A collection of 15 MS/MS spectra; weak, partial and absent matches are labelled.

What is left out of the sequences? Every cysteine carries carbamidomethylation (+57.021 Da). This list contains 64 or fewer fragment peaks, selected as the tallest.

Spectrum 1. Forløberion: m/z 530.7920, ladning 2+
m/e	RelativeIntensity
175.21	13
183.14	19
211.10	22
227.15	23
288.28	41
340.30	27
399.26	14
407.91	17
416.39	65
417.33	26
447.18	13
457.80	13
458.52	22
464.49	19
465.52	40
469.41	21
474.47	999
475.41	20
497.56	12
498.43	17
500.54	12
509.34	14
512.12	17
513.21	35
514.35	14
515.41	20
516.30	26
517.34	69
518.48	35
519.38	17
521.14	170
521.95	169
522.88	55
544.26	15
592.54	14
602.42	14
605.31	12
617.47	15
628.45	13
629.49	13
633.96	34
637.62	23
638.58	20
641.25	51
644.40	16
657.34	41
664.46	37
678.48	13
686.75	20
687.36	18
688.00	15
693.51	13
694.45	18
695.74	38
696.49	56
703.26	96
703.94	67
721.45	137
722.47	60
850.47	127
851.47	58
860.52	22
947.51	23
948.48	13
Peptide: LPEGFTQLR, probability 99%
Chemical formula: C48H77N13O14
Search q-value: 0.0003
Peak annotations: 288.28 = y2; 416.39 = y3; 517.34 = y4; 664.46 = y5; 721.45 = y6; 850.47 = y7; 947.51 = y8; 474.47 = y8++; 211.10 = b2; 340.30 = b3; 417.33 = y3 isotope; 722.47 = y6 isotope; 851.47 = y7 isotope; 948.48 = y8 isotope

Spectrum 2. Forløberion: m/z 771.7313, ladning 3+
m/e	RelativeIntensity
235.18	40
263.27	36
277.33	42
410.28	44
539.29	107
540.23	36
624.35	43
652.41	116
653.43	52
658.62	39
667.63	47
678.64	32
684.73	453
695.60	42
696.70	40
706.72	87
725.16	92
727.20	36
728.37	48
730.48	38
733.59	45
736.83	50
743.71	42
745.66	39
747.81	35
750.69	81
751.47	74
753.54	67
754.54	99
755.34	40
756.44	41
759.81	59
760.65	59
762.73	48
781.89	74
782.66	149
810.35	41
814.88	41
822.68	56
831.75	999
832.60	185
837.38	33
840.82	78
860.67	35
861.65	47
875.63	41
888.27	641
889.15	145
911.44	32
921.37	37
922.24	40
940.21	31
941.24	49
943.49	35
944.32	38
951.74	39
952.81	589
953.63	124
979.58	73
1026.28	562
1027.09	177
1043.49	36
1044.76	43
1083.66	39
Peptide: DFFEIVNCLLSTLVDSANKK, probability 90%
Chemical formula: C103H165N25O33S
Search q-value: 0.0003
Peak annotations: 725.16 = y13++; 831.75 = y15++; 888.27 = y16++; 952.81 = y17++; 1026.28 = y18++; 684.73 = y18+++; 263.27 = b2; 410.28 = b3; 539.29 = b4; 652.41 = b5; 235.18 = a2; 540.23 = b4 isotope; 653.43 = b5 isotope

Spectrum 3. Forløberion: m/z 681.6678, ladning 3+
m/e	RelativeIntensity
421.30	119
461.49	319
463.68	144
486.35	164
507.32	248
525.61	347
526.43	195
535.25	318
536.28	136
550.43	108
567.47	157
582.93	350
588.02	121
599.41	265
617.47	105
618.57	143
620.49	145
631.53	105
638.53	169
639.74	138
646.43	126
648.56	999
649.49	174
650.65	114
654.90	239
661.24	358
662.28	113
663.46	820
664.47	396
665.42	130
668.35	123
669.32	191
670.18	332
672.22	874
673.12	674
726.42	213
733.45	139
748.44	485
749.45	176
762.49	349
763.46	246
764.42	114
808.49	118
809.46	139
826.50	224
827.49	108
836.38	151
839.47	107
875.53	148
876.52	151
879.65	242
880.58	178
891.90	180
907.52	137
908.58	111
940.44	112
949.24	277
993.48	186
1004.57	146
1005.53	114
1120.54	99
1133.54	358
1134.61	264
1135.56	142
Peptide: RQPGQLQIENMSGDDLNK, probability 99%
Chemical formula: C83H139N27O31S
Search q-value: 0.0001
Peak annotations: 661.24 = y6; 748.44 = y7; 993.48 = y9; 618.57 = y11++; 567.47 = b5; 808.49 = b7; 461.49 = b8++; 582.93 = b10++; 648.56 = b11++; 891.90 = b16++; 949.24 = b17++; 421.30 = b4-H2O; 663.46 = b6-NH3; 662.28 = y6 isotope; 664.47 = b6-NH3 isotope; 749.45 = y7 isotope

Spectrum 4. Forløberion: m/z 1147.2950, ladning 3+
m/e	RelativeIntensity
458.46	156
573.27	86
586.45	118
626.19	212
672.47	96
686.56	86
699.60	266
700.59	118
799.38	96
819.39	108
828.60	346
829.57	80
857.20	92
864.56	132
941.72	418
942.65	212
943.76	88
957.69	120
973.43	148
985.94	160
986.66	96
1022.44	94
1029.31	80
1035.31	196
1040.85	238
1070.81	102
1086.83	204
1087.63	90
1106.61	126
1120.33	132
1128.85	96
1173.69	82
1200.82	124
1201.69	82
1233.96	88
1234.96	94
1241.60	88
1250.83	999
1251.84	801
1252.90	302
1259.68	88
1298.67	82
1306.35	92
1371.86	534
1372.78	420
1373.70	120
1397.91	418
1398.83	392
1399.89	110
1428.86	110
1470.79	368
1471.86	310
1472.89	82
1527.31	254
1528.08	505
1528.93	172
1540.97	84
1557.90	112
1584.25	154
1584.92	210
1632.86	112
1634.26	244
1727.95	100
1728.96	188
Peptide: VVVDGFDQIIDGIVSGIDAEFPIVIELQAIVR, probability 99%
Chemical formula: C158H255N37O48
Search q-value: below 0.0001
Peak annotations: 458.46 = y4; 586.45 = y5; 699.60 = y6; 828.60 = y7; 941.72 = y8; 1040.85 = y9; 1250.83 = y11; 626.19 = y11++; 1397.91 = y12; 857.20 = y15++; 985.94 = y18++; 1035.31 = y19++; 1120.33 = y21++; 973.43 = b9; 1371.86 = b13; 1470.79 = b14; 1557.90 = b15; 1727.95 = b17; 864.56 = b17++; 957.69 = b19++; 1022.44 = b20++; 1200.82 = b23++; 1584.25 = b30++; 1540.97 = b15-NH3; 1086.83 = b10 or b21-H2O++; 1527.31 = b29++ or y13; 700.59 = y6 isotope; 829.57 = y7 isotope; 942.65 = y8 isotope; 1251.84 = y11 isotope; 1372.78 = b13 isotope; 1398.83 = y12 isotope; 1471.86 = b14 isotope

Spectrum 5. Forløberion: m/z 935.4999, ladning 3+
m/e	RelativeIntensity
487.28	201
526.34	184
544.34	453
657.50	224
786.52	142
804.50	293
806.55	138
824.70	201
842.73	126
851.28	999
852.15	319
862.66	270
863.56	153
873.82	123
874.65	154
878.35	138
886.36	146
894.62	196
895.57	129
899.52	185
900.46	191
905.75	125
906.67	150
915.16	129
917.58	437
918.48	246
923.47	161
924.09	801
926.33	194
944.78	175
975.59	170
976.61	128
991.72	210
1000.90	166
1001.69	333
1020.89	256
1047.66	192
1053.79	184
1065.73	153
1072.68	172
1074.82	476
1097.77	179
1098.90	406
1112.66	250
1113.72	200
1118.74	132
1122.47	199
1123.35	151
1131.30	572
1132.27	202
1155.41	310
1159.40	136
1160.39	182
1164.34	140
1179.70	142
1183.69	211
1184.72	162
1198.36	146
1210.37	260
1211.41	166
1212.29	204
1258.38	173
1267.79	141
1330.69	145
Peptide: SNYLLNTGLAAIEEADLVLFIGTNPR, probability 90%
Chemical formula: C126H202N32O40
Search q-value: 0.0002
Peak annotations: 487.28 = y4; 544.34 = y5; 657.50 = y6; 804.50 = y7; 917.58 = y8; 915.16 = y17++; 1164.34 = y22++; 1047.66 = b10; 1118.74 = b11; 944.78 = b18++; 1074.82 = b20++; 1131.30 = b21++; 1210.37 = b23++; 526.34 = y5-H2O; 786.52 = y7-H2O; 899.52 = y8-H2O; 1112.66 = y10-NH3; 1065.73 = b20-H2O++; 1258.38 = b24-H2O++; 918.48 = y8 isotope; 1113.72 = y10-NH3 isotope

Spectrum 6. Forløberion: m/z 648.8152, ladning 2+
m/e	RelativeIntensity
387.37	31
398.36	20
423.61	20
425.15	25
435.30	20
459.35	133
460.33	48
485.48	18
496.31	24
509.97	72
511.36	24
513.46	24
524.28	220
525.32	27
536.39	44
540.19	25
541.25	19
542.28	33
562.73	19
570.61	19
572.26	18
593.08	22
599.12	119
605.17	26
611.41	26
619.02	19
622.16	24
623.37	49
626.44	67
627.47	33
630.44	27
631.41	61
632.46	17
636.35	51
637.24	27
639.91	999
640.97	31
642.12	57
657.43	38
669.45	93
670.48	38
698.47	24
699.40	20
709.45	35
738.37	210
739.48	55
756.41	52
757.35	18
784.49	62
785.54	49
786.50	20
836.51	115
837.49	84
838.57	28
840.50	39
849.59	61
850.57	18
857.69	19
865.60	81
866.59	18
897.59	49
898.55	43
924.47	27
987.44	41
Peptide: QPFSVDVGYER, probability 99%
Chemical formula: C58H85N15O19
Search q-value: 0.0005
Peak annotations: 524.28 = y4; 623.37 = y5; 738.37 = y6; 837.49 = y7; 924.47 = y8; 542.28 = b5-NH3; 657.43 = b6-NH3; 756.41 = b7-NH3; 639.91 = p-H2O++; 525.32 = y4 isotope; 739.48 = y6 isotope; 757.35 = b7-NH3 isotope; 838.57 = y7 isotope

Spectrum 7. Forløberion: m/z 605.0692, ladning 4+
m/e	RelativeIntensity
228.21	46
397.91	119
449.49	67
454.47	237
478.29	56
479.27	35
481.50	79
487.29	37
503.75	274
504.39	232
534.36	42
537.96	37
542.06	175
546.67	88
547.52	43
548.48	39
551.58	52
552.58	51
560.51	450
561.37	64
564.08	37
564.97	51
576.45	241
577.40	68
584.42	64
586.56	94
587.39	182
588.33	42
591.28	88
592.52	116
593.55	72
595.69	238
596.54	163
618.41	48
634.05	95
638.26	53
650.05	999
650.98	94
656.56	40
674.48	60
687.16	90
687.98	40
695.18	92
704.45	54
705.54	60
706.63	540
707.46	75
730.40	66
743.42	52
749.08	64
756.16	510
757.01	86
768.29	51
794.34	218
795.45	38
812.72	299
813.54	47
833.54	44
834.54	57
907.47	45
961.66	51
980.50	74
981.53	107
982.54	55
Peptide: HAEGSGVGVIVLFPEHGISEVQR, probability 90%
Chemical formula: C107H169N31O33
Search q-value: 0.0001
Peak annotations: 618.41 = y5; 576.45 = y10++; 650.05 = y11++; 706.63 = y12++; 756.16 = y13++; 812.72 = y14++; 542.06 = y14+++; 638.26 = b7; 695.18 = b8; 794.34 = b9; 397.91 = b9++; 454.47 = b10++; 503.75 = b11++; 560.51 = b12++; 634.05 = b13++; 795.45 = b9 isotope

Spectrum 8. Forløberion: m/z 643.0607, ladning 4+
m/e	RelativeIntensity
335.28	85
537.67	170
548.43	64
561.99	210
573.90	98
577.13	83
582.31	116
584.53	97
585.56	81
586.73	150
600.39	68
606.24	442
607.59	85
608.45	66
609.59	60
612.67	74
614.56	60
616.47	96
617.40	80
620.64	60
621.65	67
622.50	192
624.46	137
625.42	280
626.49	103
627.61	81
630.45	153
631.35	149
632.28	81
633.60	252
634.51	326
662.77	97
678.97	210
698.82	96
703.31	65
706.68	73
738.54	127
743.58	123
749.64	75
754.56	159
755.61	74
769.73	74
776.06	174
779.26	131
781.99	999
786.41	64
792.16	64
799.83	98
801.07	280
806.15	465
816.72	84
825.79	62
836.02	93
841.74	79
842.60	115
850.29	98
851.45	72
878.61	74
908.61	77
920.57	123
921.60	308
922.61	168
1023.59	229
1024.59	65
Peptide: LLPEMGLSQDEIELHGCAIQCR, probability 99%
Chemical formula: C107H177N31O36S3
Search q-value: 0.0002
Peak annotations: 335.28 = y2; 622.50 = y10++; 678.97 = y11++; 743.58 = y12++; 801.07 = y13++; 577.13 = y14+++; 908.61 = y15++; 606.24 = y15+++; 781.99 = y20+++; 754.56 = b7; 607.59 = b11++; 755.61 = b7 isotope

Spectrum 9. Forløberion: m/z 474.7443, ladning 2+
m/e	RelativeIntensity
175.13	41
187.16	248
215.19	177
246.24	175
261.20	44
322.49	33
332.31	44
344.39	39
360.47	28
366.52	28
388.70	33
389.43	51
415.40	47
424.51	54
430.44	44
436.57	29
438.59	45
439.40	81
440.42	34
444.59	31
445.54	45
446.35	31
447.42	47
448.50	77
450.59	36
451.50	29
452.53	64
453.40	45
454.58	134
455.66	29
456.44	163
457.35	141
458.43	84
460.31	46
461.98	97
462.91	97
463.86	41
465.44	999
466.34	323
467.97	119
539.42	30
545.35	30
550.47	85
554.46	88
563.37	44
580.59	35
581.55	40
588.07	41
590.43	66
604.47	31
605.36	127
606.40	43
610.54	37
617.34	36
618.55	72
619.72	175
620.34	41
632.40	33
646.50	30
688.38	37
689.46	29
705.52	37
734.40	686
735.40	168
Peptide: TLECLANK, probability 65%; alternatively TLECIANK, probability 30%
Peak annotations (first sequence): 261.20 = y2; 332.31 = y3; 605.36 = y5; 734.40 = y6; 215.19 = b2; 617.34 = b5; 688.38 = b6; 187.16 = a2; 465.44 = p-H2O++; 606.40 = y5 isotope; 735.40 = y6 isotope

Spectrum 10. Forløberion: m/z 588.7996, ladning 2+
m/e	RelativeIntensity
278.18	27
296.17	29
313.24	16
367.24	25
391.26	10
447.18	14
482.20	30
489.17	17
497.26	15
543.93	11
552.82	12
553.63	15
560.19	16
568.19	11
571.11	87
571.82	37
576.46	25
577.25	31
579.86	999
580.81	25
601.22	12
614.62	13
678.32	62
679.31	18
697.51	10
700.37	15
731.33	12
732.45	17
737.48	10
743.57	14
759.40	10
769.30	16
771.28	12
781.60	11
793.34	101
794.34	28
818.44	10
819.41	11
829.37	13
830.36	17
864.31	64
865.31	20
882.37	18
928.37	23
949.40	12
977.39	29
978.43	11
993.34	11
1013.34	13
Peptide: QALADTDAIMK, probability 99%
Chemical formula: C49H85N13O18S
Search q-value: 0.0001
Peak annotations: 278.18 = y2; 577.25 = y5; 678.32 = y6; 793.34 = y7; 864.31 = y8; 977.39 = y9; 296.17 = b3-NH3; 367.24 = b4-NH3; 482.20 = b5-NH3; 579.86 = p-H2O++; 679.31 = y6 isotope; 794.34 = y7 isotope; 865.31 = y8 isotope; 978.43 = y9 isotope

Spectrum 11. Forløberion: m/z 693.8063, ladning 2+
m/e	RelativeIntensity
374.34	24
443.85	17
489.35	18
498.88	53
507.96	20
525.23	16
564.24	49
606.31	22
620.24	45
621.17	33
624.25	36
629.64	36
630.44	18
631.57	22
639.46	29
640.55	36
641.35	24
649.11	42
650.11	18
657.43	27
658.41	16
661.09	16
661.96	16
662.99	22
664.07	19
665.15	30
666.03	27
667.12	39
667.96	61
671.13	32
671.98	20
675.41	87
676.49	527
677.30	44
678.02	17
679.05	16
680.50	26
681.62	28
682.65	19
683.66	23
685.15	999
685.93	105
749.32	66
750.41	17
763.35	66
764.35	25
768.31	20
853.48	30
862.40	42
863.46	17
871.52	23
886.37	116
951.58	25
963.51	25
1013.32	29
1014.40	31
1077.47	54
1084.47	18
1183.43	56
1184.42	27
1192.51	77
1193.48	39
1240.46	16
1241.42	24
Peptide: GHDNTVNCDAVGK, probability 99%
Chemical formula: C54H87N19O22S
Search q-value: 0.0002
Peak annotations: 374.34 = y4; 763.35 = y7; 862.40 = y8; 963.51 = y9; 1077.47 = y10; 1192.51 = y11; 525.23 = b5; 624.25 = b6; 1013.32 = b9; 1183.43 = b11; 1240.46 = b12; 606.31 = b6-H2O; 685.15 = p-H2O++; 764.35 = y7 isotope; 863.46 = y8 isotope; 1184.42 = b11 isotope; 1193.48 = y11 isotope

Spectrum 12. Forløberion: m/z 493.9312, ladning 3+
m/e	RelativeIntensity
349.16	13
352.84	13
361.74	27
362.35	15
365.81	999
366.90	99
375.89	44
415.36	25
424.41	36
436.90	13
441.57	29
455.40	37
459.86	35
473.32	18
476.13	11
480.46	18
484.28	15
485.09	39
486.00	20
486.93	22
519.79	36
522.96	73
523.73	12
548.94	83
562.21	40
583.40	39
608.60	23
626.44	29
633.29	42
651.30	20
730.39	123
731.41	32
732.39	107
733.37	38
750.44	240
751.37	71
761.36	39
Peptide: DLAHLTVPAAEQSK, probability 99%
Chemical formula: C64H106N18O22
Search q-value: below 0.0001
Peak annotations: 562.21 = y5; 730.39 = y7; 365.81 = y7++; 626.44 = y12++; 750.44 = b7; 375.89 = b7++; 424.41 = b8++; 459.86 = b9++; 732.39 = b7-H2O; 731.41 = y7 isotope; 733.37 = b7-H2O isotope; 751.37 = b7 isotope

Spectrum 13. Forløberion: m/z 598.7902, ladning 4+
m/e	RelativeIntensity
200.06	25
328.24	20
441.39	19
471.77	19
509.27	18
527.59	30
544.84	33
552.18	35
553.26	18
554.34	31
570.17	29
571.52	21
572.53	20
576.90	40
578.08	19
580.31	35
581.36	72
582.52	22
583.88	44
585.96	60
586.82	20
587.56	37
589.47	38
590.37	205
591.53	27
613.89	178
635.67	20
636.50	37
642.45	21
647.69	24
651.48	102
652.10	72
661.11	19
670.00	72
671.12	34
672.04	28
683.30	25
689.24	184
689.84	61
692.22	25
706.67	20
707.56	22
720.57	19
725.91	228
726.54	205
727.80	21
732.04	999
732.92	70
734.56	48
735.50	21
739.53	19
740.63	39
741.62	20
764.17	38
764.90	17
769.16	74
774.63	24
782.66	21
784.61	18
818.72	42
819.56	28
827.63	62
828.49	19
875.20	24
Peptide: AQQLLGKWEEAYHDLTMACK, probability 99%
Chemical formula: C105H162N28O32S2
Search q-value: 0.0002
Peak annotations: 613.89 = y15+++; 651.48 = y16+++; 689.24 = y17+++; 732.04 = y18+++; 200.06 = b2; 328.24 = b3; 554.34 = b5

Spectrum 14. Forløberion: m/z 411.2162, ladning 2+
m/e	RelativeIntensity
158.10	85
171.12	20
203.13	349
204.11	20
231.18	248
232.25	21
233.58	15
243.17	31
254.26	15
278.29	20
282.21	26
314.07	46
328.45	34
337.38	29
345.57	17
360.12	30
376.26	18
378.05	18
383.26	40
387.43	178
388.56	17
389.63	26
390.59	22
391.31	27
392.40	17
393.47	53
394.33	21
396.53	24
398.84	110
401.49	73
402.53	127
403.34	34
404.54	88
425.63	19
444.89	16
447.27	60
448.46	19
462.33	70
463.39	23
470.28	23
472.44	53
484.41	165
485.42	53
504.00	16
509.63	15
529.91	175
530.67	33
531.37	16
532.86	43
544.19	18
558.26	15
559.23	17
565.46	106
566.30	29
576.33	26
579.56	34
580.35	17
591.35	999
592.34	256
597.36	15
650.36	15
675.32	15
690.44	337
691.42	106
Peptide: MVEALMK, probability 99%
Chemical formula: C35H64N8O10S2
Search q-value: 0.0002
Peak annotations: 391.31 = y3; 462.33 = y4; 591.35 = y5; 690.44 = y6; 231.18 = b2; 360.12 = b3; 203.13 = a2; 402.53 = p-H2O++; 463.39 = y4 isotope; 592.34 = y5 isotope; 691.42 = y6 isotope

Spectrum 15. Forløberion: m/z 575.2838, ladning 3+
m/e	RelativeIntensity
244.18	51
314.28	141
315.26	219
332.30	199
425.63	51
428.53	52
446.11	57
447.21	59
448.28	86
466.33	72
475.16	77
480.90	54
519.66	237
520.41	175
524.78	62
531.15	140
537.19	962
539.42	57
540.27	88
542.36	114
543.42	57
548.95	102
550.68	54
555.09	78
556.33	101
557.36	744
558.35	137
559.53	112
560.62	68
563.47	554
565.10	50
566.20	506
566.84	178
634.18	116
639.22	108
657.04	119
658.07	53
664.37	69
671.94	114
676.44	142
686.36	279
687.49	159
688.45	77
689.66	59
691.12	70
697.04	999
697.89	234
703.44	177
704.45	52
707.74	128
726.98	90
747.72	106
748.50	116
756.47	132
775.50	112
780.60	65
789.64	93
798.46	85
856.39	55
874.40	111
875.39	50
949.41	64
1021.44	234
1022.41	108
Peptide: DRWVESTFKGADQGK, probability 99%
Chemical formula: C75H114N22O25
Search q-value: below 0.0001
Peak annotations: 332.30 = y3; 447.21 = y4; 703.44 = y7; 634.18 = y12++; 726.98 = y13++; 537.19 = y14+++; 557.36 = b4; 686.36 = b5; 874.40 = b7; 1021.44 = b8; 697.04 = b12++; 789.64 = b14++; 314.28 = y3-H2O; 315.26 = y3-NH3; 539.42 = b4-H2O; 540.27 = b4-NH3; 756.47 = b6-NH3; 566.20 = b9-H2O++; 780.60 = b14-H2O++; 244.18 = a2; 687.49 = b5 isotope; 704.45 = y7 isotope; 875.39 = b7 isotope; 1022.41 = b8 isotope

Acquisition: The sample under study is from Magallana gigas. Digestion was done with trypsin. Expect fragment mass errors of up to 0.5 m/z.